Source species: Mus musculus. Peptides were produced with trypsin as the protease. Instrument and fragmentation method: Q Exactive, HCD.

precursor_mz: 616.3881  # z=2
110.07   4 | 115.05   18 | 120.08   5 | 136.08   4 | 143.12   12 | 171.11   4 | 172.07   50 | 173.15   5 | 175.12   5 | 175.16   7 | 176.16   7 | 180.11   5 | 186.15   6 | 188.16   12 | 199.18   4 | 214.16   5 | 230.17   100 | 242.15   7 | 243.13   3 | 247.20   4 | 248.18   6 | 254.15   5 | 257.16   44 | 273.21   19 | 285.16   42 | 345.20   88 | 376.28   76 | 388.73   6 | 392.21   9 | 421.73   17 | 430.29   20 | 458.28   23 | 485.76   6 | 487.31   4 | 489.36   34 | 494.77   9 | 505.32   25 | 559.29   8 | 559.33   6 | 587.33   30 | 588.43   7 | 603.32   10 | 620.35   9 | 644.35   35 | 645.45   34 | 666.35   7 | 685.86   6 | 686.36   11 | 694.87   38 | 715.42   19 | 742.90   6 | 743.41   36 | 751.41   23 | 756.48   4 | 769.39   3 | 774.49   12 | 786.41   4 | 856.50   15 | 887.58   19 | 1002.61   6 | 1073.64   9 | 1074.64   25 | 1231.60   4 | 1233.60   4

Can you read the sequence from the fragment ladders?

Precursor record: m/z 616.3881 | charge 2+ | neutral mass 1230.762 Da.

The y ions, taken from the C-terminus, build up from water plus a proton (19.018):
y1 376.28: +357.26 = K(+229.16)
y2 489.36: +113.08 = L/I
y3 588.43: +99.07 = V
y4 645.45: +57.02 = G
y5 774.49: +129.04 = E
y6 887.58: +113.09 = L/I
Intact peptide (MH+) less the final y ion: 344.19 = D with the terminal +229.16

Take a proton (1.007) as the start and read the b series from the N-terminus:
b1 345.20: +344.19 = D with the terminal +229.16
b2 458.28: +113.08 = L/I
b3 587.33: +129.05 = E
b4 644.35: +57.02 = G
b5 743.41: +99.06 = V
b6 856.50: +113.09 = L/I
Step from the final b ion to the whole peptide (MH+ - H2O): 357.26 = K(+229.16)

The peptide that matches is [+229.1629]-DIEGVIK[+229.1629], with a calculated mass of 1230.759 Da. Note that the steps do not separate L from I.

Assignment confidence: very high, 99%
What each peak is: 376.28 -> y1 | 489.36 -> y2 | 588.43 -> y3 | 645.45 -> y4 | 774.49 -> y5 | 887.58 -> y6 | 345.20 -> b1 | 458.28 -> b2 | 587.33 -> b3 | 644.35 -> b4 | 743.41 -> b5 | 856.50 -> b6 | 756.48 -> y5-18 | 430.29 -> a2 | 559.33 -> a3 | 715.42 -> a5 | 243.13 -> int IE | 230.17 -> tag ion